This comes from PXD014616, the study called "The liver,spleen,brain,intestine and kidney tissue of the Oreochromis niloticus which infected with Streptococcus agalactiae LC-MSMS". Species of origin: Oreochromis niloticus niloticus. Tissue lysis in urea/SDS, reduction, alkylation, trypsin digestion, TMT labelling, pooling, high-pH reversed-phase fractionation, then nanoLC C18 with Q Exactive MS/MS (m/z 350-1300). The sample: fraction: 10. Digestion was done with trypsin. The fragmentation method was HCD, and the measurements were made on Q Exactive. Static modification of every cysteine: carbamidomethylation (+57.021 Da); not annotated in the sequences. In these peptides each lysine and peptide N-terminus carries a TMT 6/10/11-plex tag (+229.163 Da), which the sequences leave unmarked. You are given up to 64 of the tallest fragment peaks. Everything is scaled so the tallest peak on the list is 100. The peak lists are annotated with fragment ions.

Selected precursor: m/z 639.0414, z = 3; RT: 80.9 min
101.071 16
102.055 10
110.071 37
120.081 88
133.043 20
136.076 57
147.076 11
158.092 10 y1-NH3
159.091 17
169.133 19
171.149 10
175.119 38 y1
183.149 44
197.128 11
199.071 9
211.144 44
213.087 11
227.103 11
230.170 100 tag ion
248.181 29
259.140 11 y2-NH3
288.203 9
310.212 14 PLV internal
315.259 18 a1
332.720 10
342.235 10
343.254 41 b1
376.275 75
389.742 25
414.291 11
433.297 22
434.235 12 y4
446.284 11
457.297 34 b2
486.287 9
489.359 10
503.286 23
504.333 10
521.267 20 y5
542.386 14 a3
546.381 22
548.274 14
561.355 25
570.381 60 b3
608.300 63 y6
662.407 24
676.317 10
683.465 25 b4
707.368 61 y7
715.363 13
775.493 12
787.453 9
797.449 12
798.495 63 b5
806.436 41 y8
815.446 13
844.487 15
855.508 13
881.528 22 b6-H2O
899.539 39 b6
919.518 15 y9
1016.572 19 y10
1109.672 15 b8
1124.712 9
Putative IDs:
  LNLLDTPLVVSSGTTR (confidence 0.99)
Modifications: only the fixed ones
Precursor mass error: +1.8 ppm
Share of listed intensity explained: 46%
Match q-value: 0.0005
Precursor neutral mass: 1914.102 Da